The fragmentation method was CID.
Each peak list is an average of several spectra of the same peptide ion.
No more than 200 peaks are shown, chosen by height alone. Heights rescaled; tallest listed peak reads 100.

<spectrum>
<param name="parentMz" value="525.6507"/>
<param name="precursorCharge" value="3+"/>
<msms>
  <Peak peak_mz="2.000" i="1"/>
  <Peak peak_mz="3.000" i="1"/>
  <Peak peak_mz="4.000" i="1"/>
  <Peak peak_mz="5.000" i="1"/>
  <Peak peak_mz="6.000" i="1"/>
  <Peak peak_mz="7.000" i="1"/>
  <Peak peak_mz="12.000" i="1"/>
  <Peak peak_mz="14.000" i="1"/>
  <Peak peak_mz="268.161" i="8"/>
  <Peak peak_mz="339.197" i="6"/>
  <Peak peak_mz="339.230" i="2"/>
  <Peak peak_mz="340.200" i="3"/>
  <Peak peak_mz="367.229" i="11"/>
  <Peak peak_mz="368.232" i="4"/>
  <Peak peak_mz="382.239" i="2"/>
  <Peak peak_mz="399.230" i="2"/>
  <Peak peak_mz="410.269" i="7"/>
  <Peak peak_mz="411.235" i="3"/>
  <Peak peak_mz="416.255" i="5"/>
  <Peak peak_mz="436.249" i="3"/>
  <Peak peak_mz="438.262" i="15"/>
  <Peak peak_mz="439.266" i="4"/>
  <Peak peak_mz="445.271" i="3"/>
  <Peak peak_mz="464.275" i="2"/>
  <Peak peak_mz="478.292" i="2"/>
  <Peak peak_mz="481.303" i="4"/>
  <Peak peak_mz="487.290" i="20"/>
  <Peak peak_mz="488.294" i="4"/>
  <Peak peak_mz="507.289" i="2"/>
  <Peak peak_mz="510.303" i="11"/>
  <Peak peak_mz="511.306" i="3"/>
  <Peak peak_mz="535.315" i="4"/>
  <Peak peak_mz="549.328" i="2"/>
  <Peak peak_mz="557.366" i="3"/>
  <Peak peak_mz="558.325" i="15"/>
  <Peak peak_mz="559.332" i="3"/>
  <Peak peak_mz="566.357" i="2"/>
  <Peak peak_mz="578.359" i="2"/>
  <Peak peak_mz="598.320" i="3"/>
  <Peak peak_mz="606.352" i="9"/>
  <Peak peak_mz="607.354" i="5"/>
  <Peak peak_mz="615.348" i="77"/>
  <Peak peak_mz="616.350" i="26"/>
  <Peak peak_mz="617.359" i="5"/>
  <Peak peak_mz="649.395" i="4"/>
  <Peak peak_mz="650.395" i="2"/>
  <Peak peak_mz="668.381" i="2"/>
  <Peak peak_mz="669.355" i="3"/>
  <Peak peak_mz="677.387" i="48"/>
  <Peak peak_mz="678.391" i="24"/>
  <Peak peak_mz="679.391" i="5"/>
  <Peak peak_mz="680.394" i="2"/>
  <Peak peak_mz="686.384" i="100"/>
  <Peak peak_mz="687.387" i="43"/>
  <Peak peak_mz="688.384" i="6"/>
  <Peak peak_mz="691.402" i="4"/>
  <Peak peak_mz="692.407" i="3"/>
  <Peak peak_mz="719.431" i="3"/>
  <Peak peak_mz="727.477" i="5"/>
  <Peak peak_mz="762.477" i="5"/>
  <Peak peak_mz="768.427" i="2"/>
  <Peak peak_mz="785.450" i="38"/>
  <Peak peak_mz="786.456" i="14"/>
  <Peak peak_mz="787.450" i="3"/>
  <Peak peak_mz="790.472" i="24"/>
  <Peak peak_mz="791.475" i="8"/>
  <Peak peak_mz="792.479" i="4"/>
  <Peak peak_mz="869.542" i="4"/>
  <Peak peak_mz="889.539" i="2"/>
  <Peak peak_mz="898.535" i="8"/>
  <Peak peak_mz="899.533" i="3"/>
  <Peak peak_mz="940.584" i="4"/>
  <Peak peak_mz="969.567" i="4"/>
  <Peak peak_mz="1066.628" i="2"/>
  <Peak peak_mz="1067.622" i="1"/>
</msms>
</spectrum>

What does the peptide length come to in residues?
17 residues in total.

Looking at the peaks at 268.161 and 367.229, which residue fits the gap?
The difference is 99.068, which corresponds to valine (V), residue mass 99.068.

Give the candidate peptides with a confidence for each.
* PVAVAAPALVAGAALQR (0.99)

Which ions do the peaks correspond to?
268.161 = b3, 339.197 = int. VAAP, 339.230 = a4, 340.200 = int. VAAP 13C, 367.229 = b4, 368.232 = b4 13C, 399.230 = y3-NH3, 410.269 = a5, 416.255 = y3, 438.262 = b5, 439.266 = b5 13C, 487.290 = y4, 488.294 = y4 13C, 558.325 = y5, 559.332 = y5 13C, 578.359 = a7, 598.320 = y6-NH3, 606.352 = b7, 607.354 = b7 13C, 615.348 = y6, 616.350 = y6 13C, 617.359 = y6 13C2, 649.395 = a8, 650.395 = a8 13C, 669.355 = y7-NH3, 677.387 = b8, 678.391 = b8 13C, 679.391 = b8 13C2, 680.394 = b8 13C3, 686.384 = y7, 687.387 = y7 13C, 688.384 = y7 13C2, 762.477 = a9, 768.427 = y8-NH3, 785.450 = y8, 786.456 = y8 13C, 787.450 = y8 13C2, 790.472 = b9, 791.475 = b9 13C, 792.479 = b9 13C2, 889.539 = b10, 898.535 = y9, 899.533 = y9 13C, 969.567 = y10, 1066.628 = y11, 1067.622 = y11 13C

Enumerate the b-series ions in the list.
b3, b4, b5, b7, b8, b9 and b10.

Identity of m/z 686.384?
The signal at m/z 686.384 is annotated y7: the last 7 residues (AGAALQR), charge 1+.